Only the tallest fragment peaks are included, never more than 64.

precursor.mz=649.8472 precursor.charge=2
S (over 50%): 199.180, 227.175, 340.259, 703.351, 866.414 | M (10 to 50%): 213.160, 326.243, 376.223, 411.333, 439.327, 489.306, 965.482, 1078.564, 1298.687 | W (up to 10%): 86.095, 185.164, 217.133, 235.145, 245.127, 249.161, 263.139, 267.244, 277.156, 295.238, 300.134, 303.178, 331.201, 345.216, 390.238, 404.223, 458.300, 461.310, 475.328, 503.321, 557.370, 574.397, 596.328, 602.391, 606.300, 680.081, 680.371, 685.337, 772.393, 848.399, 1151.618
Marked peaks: no ion series assigned
Likeliest peptide: unidentified
Measured neutral mass: 1297.680 Da

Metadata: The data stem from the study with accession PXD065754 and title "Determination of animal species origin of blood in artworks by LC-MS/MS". Sample conditions: extract: tryptic peptide digest. The peptides come from proteins digested with trypsin. Instrument used: timsTOF HT.